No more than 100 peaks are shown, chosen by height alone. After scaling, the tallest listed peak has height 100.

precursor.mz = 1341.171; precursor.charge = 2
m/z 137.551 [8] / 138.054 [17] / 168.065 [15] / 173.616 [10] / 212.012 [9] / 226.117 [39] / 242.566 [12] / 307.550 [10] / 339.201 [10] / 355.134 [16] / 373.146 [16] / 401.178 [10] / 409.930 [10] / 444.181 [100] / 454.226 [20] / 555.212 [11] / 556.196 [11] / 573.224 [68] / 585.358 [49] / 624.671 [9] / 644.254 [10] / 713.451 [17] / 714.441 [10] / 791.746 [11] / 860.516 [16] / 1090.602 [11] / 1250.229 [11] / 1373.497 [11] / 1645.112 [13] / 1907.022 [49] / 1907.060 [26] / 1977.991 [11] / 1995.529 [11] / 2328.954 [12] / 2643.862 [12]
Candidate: [Carbamyl]-GGTNAEMAPQIDYTVMVFKPIVEK
Chance of being right: 40%
Precursor neutral mass: 2680.327 Da
Matched peaks: 585.358: y5 | 713.451: y6 | 860.516: y7 | 1907.022: y16 | 373.146: b4 | 444.181: b5 | 573.224: b6 | 355.134: b4-H2O | 555.212: b6-H2O | 556.196: b6-NH3 | 226.117: int. PQ | 339.201: int. PQI | 454.226: int. PQID

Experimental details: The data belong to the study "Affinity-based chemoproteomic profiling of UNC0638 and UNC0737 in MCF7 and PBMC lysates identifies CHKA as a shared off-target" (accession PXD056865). The material is from Homo sapiens. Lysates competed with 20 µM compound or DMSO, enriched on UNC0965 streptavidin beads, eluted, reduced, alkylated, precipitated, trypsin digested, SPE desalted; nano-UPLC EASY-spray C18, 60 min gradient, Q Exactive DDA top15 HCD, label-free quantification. Conditions of this sample: strain: peripheral blood mononuclear cells; material: whole cell lysate; extract: affinity pull-down on immobilised UNC0965 (biotinylated UNC0638). The proteins had been digested by trypsin. Measurements were performed with Q Exactive as the instrument. Where isotope peaks gave a fragment's charge, it was converted to its singly charged m/z.